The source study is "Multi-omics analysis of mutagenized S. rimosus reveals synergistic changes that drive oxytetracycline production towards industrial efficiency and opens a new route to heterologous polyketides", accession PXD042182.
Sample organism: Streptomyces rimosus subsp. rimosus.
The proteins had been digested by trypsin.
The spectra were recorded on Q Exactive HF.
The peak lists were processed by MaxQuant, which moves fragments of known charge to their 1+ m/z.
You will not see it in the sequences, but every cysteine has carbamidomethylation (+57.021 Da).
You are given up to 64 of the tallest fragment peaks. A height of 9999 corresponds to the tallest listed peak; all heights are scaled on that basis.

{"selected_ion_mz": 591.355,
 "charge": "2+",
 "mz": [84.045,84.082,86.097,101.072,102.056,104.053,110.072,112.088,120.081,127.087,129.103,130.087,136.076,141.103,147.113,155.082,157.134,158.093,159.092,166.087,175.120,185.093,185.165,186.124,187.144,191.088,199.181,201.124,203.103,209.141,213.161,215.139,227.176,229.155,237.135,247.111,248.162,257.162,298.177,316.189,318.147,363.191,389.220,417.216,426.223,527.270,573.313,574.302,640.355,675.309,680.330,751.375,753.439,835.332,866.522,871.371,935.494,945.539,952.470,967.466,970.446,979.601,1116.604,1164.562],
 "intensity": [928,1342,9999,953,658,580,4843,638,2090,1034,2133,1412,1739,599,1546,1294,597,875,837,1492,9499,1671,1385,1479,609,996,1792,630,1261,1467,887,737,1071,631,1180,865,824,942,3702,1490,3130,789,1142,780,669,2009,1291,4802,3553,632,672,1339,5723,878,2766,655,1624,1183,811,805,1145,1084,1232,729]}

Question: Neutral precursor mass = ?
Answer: It comes to 1180.695 Da, via (m/z − 1.00728) × 2.

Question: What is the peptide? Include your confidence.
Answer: TTLILITHNR - 99%

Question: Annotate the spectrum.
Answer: 86.097 = imm. L/I | 175.120 = y1 | 753.439 = y6 | 110.072 = imm. H | 298.177 = b3-H2O | 640.355 = y5 | 866.522 = y7 | 527.270 = y4 | 199.181 = int(LI-CO) | 185.093 = b2-H2O | 316.189 = b3 | 203.103 = b2 | 979.601 = y8 | 227.176 = int(LI) | 158.093 = y1-NH3 | 215.139 = int(TL) | 426.223 = y3 | 112.088 = imm. R-NH3 | 187.144 = int(TL-CO)